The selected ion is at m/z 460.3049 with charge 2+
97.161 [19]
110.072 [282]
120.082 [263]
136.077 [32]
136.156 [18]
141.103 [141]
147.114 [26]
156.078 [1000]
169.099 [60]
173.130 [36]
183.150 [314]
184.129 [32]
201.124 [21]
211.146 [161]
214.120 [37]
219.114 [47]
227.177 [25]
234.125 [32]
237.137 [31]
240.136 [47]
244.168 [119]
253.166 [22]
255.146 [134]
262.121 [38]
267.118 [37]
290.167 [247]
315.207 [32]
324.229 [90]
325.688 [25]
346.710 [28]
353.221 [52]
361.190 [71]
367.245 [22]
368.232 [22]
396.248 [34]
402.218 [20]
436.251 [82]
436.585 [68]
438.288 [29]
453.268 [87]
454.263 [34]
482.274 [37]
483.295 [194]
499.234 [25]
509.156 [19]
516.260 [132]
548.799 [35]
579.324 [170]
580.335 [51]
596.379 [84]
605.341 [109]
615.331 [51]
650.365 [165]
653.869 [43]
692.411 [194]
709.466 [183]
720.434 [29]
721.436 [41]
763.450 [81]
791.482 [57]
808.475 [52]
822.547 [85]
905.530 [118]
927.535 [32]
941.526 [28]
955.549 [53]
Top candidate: PLLLPAAPK 99%
PTMs: none
Monoisotopic mass: 918.5902 Da
Mass error: +5.4 ppm
Cleavages seen: 7 of 8
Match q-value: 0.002
Source protein: Cyclic AMP-dependent transcription factor ATF-6 alpha (ATF6, P18850)
Protein positions: 183-191
Species: Homo sapiens
Neutral mass: 918.595 Da
Order not shown by the fragments: P5-A6
Explained peaks: 147.114 (y1); 244.168 (y2); 315.207 (y3); 483.295 (y5); 596.379 (y6); 709.466 (y7); 822.547 (y8); 211.146 (b2); 324.229 (b3); 368.232 (y4-H2O); 183.150 (a2); 240.136 (int. PAA); 353.221 (int. LPAA)

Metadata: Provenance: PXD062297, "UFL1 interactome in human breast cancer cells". Sample organism: Homo sapiens. Recorded for this sample: strain: MDA-MB-231; material: cells; genotype: stable expression of Flag-UFL1; treatment: MG132; anti-Flag pull-down of Flag-UFL1; time: 6 h MG132; extract: anti-Flag immunoprecipitate, in-gel tryptic digest. Proteins were subjected to digestion with trypsin. Precursors were fragmented using HCD; instrument: Q Exactive.